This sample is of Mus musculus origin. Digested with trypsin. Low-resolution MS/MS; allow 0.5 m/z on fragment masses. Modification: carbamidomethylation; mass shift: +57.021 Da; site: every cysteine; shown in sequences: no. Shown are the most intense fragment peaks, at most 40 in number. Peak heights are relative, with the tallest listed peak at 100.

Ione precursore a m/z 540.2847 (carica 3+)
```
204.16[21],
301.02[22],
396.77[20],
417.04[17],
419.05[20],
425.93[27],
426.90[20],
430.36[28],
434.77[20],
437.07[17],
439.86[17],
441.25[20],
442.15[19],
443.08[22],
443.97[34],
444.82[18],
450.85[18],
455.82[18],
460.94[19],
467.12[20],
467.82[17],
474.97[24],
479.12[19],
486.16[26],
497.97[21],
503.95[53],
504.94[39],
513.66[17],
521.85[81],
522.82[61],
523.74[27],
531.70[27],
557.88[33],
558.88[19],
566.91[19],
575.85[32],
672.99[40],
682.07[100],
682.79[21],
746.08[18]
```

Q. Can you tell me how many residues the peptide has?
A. Peptide length = 16 residues.

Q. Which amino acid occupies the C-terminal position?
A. Residue: lysine (K).

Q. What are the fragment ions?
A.
y14²⁺: 682.07
b13²⁺: 672.99
y12²⁺: 575.85
b8²⁺: 430.36
y10²⁺: 474.97
y2: 204.16
y15²⁺: 746.08

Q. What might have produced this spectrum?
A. {"KKPDSDTSQKASAAGK": 0.99}

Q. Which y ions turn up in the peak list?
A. y2, y10, y12, y14 and y15.

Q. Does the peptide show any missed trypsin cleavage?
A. The chain stayed uncut after K1 and K10, which makes 2.